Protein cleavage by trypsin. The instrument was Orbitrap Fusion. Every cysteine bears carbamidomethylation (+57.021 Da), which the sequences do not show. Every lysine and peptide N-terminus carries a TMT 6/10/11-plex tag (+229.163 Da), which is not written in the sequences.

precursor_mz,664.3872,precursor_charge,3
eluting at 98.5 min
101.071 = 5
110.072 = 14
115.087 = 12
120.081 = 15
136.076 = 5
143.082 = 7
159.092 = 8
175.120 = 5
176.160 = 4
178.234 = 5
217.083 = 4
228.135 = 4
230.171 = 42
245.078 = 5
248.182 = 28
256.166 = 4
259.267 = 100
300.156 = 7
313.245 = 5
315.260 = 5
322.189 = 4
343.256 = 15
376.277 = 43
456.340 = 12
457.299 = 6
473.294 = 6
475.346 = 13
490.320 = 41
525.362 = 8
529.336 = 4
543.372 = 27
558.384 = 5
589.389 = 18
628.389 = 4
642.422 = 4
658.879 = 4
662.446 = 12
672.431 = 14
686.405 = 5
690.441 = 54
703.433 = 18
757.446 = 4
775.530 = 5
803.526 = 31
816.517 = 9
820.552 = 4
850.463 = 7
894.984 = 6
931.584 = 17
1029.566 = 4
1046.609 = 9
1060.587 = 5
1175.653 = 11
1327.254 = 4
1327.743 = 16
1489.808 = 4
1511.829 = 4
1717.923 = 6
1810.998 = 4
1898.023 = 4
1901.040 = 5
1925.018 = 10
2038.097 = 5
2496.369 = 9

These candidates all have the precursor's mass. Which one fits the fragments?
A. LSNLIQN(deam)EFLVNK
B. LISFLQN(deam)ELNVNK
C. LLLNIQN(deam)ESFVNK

Candidate B. The b and y ion matches total 4 for A, 14 for B and 5 for C.

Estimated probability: 99%
Matched peaks:
690.44 → b_4
376.28 → y_1
230.17 → whole tag
490.32 → y_2
803.53 → b_5
543.37 → b_3
703.43 → y_4
589.39 → y_3
931.58 → b_6
120.08 → F immonium
343.26 → b_1
672.43 → b_4-H2O
456.34 → b_2
662.45 → a_4
1175.65 → b_8
1046.61 → b_7
816.52 → y_5
525.36 → b_3-H2O
473.29 → y_2-NH3
686.41 → y_4-NH3
101.07 → Q immonium
775.53 → a_5
1060.59 → y_7
245.08 → int. N(deam)E
315.26 → a_1
228.14 → int. LN
217.08 → int. N(deam)E-CO